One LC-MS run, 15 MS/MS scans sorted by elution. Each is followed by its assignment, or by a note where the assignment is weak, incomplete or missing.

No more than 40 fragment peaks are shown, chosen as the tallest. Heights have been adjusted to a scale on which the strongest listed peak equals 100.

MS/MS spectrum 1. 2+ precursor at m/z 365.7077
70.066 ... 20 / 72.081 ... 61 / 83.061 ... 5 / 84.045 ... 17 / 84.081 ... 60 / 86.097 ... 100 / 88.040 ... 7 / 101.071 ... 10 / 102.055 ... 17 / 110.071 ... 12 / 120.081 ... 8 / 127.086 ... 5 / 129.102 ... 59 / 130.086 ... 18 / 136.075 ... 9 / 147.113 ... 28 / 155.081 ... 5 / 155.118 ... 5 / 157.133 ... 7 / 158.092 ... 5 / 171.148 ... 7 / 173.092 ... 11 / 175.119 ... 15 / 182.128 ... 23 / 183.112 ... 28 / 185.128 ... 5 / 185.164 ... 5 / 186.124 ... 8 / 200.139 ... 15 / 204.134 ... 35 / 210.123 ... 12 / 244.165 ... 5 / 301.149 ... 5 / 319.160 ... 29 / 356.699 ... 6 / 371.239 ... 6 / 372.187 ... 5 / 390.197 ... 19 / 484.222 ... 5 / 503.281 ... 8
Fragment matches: 86.10 = Imm-L/I, 84.08 = Imm-K-NH3, 129.10 = y1-H2O, 204.13 = y2, 147.11 = y1, 390.20 = y4, 130.09 = y1-NH3, 200.14 = a2, 210.12 = b2-H2O, 503.28 = y5, 186.12 = y2-H2O, 88.04 = Imm-D, 356.70 = precursor-H2O++, 372.19 = y4-H2O
Candidates, best first:
- INIDAGK [80%]

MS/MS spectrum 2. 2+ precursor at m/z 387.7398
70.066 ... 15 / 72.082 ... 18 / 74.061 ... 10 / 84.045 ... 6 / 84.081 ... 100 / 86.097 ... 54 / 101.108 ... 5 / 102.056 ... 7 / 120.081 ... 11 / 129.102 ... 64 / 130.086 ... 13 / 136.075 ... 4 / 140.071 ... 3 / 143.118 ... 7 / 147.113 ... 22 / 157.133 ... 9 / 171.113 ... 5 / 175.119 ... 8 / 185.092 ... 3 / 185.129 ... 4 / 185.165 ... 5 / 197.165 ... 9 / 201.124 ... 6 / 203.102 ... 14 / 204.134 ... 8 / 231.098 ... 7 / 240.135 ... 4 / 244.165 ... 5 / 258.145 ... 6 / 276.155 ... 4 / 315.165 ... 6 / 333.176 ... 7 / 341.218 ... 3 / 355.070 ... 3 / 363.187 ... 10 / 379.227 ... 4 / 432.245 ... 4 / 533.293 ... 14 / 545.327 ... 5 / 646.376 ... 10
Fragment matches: 84.08 = Imm-K-NH3, 129.10 = y1-H2O, 86.10 = Imm-L/I, 147.11 = y1, 533.29 = y5, 130.09 = y1-NH3, 363.19 = y3, 646.38 = y6, 102.06 = Imm-E, 84.05 = Imm-E-H2O, 258.15 = y2-H2O, 101.11 = a1, 276.16 = y2, 379.23 = precursor-NH3++
Candidates, best first:
- KLGISEK [65%]
- KIGLSEK [25%]
These differ only by I and L, which have the same mass.

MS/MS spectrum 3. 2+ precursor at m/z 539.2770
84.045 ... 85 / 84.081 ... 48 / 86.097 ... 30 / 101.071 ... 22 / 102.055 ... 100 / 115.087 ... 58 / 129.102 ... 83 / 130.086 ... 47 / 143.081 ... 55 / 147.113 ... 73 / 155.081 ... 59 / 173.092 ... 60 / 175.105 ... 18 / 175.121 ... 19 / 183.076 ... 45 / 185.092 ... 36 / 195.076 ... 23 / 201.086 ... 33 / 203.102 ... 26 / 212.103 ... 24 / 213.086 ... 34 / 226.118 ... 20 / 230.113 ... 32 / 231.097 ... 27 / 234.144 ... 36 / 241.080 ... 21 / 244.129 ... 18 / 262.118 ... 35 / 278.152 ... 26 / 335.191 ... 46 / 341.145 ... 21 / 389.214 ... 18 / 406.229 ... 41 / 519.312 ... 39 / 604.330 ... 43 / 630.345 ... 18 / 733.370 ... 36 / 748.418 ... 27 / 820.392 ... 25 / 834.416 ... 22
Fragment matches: 102.06 = a1, 84.05 = Imm-E-H2O, 129.10 = y1-H2O, 147.11 = y1, 173.09 = a2, 84.08 = Imm-K-NH3, 130.09 = y1-NH3, 335.19 = y3, 183.08 = b2-H2O, 406.23 = y4, 519.31 = y5, 234.14 = y2, 201.09 = b2, 86.10 = Imm-L/I, 748.42 = y7, 101.07 = Imm-Q, 630.35 = y6-NH3
Candidates, best first:
- EAETQLATSK [90%]

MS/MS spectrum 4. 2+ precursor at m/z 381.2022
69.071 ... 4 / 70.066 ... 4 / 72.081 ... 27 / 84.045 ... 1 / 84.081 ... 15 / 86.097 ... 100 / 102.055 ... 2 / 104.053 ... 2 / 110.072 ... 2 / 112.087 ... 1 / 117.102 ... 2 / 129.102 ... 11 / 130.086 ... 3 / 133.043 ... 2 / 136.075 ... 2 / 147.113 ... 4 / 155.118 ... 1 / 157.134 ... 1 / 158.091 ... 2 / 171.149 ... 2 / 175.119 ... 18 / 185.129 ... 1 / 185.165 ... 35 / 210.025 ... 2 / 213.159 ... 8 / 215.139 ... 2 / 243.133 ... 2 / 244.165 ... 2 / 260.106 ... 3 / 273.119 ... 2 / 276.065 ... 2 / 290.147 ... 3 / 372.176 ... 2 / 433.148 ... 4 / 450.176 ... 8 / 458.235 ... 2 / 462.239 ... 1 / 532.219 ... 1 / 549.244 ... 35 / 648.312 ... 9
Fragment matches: 86.10 = Imm-L/I, 185.17 = a2, 549.24 = y5, 72.08 = Imm-V, 175.12 = y1, 648.31 = y6, 213.16 = b2, 158.09 = y1-NH3, 104.05 = Imm-M, 112.09 = Imm-R-NH3, 532.22 = y5-NH3
Candidates, best first:
- LVGDAMR [25%]

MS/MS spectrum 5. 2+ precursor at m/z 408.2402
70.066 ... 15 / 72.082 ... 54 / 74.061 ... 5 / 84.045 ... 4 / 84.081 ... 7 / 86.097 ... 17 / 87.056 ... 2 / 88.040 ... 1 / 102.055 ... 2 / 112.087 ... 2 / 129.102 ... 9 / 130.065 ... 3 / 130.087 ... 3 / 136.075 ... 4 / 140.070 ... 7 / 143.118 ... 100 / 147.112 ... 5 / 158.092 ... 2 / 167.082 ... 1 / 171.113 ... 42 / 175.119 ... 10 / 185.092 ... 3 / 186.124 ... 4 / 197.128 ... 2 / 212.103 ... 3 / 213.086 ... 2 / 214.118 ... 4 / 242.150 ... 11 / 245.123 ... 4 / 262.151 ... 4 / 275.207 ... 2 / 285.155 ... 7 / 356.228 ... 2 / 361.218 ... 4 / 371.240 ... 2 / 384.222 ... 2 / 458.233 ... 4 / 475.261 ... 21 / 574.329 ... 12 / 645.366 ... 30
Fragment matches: nothing assigned
Candidates, best first: not identified

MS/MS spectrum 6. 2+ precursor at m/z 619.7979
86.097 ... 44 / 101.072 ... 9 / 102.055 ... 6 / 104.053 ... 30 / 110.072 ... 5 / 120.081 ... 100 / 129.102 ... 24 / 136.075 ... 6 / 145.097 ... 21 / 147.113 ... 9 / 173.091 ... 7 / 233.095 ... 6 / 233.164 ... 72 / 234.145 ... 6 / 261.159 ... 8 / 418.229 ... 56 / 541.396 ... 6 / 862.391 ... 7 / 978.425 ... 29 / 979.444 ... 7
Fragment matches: 120.08 = Imm-F, 233.16 = a2, 418.23 = y4, 86.10 = Imm-L/I, 129.10 = y1-H2O, 147.11 = y1, 101.07 = Imm-Q, 261.16 = b2, 102.06 = Imm-E, 234.15 = y2
Candidates, best first:
- FLSTEQDPSSK [85%]

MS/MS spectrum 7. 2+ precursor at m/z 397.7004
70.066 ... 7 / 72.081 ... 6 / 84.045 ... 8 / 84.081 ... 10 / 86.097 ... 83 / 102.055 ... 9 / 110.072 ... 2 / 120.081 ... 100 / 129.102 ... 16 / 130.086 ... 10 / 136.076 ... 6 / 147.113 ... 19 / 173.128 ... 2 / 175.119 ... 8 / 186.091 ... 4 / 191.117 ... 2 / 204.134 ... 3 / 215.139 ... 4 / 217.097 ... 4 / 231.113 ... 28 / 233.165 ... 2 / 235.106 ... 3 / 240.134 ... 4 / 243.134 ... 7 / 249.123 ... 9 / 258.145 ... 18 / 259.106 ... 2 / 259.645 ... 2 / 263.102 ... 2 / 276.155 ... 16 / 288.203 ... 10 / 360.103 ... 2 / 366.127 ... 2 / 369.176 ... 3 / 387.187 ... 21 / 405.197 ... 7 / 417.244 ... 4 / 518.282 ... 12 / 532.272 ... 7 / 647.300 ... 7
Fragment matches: 147.11 = y1, 258.15 = b3, 276.16 = y2, 129.10 = y1-H2O, 84.08 = Imm-K-NH3, 130.09 = y1-NH3, 102.06 = Imm-E, 84.05 = Imm-E-H2O, 72.08 = Imm-V, 217.10 = y4-NH3++, 240.13 = b3-H2O
Candidates, best first:
- SAVSSSEK [30%]

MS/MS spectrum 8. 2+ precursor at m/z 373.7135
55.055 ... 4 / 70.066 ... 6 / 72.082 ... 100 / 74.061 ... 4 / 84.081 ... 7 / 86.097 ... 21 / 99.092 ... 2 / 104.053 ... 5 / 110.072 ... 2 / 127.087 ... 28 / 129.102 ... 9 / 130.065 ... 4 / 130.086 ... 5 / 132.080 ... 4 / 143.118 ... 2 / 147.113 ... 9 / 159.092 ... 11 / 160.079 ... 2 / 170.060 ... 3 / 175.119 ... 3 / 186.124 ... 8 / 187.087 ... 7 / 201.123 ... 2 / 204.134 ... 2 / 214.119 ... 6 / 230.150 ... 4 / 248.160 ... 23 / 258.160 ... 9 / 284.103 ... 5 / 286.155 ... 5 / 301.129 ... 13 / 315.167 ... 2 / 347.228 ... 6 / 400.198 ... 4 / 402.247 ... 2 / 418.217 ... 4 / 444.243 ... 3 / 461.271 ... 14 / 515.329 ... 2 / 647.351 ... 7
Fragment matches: 72.08 = Imm-V, 461.27 = y5, 159.09 = Imm-W, 147.11 = y1, 258.16 = a2, 129.10 = y1-H2O, 84.08 = Imm-K-NH3, 647.35 = y6, 130.09 = y1-NH3, 286.16 = b2, 444.24 = y5-NH3, 315.17 = int(GVAS)
Candidates, best first:
- VWGVASK [35%]

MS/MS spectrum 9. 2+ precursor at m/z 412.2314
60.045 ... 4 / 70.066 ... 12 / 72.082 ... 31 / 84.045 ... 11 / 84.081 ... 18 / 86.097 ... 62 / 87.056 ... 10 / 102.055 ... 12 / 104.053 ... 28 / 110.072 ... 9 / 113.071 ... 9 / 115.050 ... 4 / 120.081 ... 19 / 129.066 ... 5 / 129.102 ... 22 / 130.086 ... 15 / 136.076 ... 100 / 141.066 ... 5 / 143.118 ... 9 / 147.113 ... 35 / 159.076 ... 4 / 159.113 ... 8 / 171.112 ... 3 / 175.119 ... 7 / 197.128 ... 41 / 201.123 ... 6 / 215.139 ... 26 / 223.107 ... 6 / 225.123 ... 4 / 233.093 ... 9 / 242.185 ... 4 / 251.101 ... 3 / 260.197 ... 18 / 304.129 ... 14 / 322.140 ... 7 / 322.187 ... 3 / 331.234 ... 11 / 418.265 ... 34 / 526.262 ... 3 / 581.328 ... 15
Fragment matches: 136.08 = Imm-Y, 86.10 = Imm-L/I, 147.11 = y1, 418.27 = y4, 215.14 = a2, 129.10 = y1-H2O, 84.08 = Imm-K-NH3, 260.20 = y2, 581.33 = y5, 130.09 = y1-NH3, 304.13 = int(YSA-H2O), 102.06 = a1, 331.23 = y3, 84.05 = Imm-E-H2O, 233.09 = int(YS-H2O), 322.14 = int(YSA), 201.12 = y4-NH3++, 223.11 = int(YS-CO), 141.07 = int(SA-H2O), 60.05 = Imm-S, 225.12 = b2-H2O, 242.19 = y2-H2O, 159.08 = int(SA), 251.10 = int(YS)
Candidates, best first:
- ELYSALK [90%]

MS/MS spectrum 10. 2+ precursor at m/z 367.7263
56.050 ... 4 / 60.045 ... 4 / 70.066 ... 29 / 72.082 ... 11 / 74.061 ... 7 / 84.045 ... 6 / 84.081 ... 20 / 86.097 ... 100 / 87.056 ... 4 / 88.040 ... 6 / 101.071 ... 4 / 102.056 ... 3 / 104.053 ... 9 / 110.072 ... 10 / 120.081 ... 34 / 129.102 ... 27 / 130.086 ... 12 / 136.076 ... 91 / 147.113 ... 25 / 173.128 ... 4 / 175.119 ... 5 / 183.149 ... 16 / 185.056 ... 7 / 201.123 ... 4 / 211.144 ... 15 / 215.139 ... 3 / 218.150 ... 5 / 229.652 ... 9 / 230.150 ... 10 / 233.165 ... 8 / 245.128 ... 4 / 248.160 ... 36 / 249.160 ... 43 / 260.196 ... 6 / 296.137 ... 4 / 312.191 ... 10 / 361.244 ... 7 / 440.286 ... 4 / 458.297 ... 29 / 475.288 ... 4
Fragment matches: 86.10 = Imm-L/I, 248.16 = y2, 129.10 = y1-H2O, 147.11 = y1, 84.08 = Imm-K-NH3, 130.09 = y1-NH3, 230.15 = b2, 361.24 = y3, 74.06 = a1, 201.12 = y4-NH3++, 60.05 = Imm-S
Candidates, best first:
- TKSGITK [45%]

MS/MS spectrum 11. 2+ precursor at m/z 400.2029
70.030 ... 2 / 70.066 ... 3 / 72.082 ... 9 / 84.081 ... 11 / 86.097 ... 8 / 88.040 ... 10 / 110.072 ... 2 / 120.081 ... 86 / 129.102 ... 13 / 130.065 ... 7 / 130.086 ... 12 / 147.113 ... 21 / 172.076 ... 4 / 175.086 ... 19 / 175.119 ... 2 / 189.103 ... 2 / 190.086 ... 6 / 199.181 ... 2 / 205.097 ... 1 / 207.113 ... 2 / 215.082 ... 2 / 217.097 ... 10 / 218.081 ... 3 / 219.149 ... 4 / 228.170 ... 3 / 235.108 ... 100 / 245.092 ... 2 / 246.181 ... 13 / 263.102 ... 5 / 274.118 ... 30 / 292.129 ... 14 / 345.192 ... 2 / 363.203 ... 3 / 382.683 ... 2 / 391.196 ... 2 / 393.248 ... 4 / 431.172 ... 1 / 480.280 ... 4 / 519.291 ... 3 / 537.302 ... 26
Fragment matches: 235.11 = a2, 120.08 = Imm-F, 537.30 = y5, 147.11 = y1, 292.13 = a3, 129.10 = y1-H2O, 246.18 = y2, 130.09 = y1-NH3, 84.08 = Imm-K-NH3, 88.04 = a1, 72.08 = Imm-V, 263.10 = b2, 480.28 = y4, 393.25 = y3, 519.29 = y5-H2O, 228.17 = y2-H2O, 391.20 = precursor-H2O++, 245.09 = b2-H2O, 205.10 = int(FG)
Candidates, best first:
- DFGSFVK [85%]

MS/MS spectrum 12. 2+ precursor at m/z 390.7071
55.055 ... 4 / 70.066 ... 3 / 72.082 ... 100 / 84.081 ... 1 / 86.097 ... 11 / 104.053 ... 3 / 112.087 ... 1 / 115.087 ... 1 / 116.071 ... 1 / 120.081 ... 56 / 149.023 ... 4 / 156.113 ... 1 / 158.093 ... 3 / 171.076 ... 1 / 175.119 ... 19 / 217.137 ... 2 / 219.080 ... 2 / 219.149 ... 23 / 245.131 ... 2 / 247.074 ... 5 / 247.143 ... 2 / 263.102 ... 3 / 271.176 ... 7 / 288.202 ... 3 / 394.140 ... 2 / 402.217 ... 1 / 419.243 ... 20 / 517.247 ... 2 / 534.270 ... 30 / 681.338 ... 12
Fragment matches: nothing assigned
Candidates, best first: no confident match

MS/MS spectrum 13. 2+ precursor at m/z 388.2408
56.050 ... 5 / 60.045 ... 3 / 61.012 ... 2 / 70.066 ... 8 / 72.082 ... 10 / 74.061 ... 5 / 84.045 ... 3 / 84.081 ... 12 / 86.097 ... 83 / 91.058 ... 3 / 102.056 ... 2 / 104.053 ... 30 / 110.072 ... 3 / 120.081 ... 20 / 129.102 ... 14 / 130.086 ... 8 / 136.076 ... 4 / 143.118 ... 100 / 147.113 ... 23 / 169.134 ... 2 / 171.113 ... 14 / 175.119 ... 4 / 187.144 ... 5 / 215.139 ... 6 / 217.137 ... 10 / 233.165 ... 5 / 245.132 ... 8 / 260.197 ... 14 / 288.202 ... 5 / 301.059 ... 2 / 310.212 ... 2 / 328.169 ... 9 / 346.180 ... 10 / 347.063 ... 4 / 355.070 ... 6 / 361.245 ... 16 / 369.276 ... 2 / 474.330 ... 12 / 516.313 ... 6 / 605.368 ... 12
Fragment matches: 143.12 = a2, 86.10 = Imm-L/I, 104.05 = Imm-M, 147.11 = y1, 361.25 = y3, 129.10 = y1-H2O, 171.11 = b2, 260.20 = y2, 605.37 = y5, 474.33 = y4, 84.08 = Imm-K-NH3, 217.14 = int(LM-CO), 346.18 = int(MLT), 328.17 = int(MLT-H2O), 130.09 = y1-NH3, 245.13 = int(LM), 215.14 = int(LT), 187.14 = int(LT-CO), 74.06 = Imm-T
Candidates, best first:
- GLMLTLK [90%]

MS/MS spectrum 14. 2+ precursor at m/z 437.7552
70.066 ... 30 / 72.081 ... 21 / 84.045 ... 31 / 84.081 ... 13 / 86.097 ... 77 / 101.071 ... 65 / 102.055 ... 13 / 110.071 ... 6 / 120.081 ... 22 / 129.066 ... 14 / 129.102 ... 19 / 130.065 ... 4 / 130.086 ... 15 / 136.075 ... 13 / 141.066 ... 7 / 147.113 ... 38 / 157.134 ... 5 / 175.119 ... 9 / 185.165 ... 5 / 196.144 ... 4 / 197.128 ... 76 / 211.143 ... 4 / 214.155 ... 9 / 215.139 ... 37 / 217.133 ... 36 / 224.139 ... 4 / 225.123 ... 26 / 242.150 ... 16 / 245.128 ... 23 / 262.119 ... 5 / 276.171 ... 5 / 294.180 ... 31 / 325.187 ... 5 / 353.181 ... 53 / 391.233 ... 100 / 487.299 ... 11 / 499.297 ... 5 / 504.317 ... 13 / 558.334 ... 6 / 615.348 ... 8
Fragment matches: 391.23 = y3, 86.10 = Imm-L/I, 101.07 = Imm-Q, 353.18 = b3-H2O, 147.11 = y1, 215.14 = a2, 217.13 = int(PF-CO), 294.18 = y2, 84.05 = Imm-E-H2O, 70.07 = Imm-P, 225.12 = b2-H2O, 245.13 = int(PF), 120.08 = Imm-F, 129.10 = y1-H2O, 242.15 = int(LQ), 130.09 = y1-NH3, 102.06 = a1, 84.08 = Imm-K-NH3, 504.32 = y4, 487.30 = y4-NH3, 214.16 = int(LQ-CO), 615.35 = y5-NH3, 276.17 = y2-H2O, 211.14 = int(IP)
Candidates, best first:
- ELQIPFK [85%]

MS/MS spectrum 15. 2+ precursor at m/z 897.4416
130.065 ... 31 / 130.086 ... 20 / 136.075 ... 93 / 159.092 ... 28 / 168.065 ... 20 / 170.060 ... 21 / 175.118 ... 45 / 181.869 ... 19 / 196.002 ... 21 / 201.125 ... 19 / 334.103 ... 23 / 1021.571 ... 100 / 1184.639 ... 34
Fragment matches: 1021.57 = y9, 136.08 = Imm-Y, 175.12 = y1, 1184.64 = y10, 201.13 = int(SL)
Candidates, best first:
- YSMDLYAAYIVESLR [60%]

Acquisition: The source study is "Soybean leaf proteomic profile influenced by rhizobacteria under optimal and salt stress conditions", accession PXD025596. Source species: Glycine max. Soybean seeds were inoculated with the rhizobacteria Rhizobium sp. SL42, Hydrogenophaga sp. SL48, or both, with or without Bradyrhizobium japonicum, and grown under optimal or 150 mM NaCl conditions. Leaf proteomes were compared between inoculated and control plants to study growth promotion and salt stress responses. Leaf protein extracted with a plant total protein kit after methanol/acetone washes, tryptic digestion, shotgun LC-MS/MS on Orbitrap, Mascot search against soybean RefSeq. Sample conditions: material: leaf; setting: growth chamber, vermiculite; time: 28 days after planting. The protease here was trypsin. Mass spectrometer: Q Exactive HF.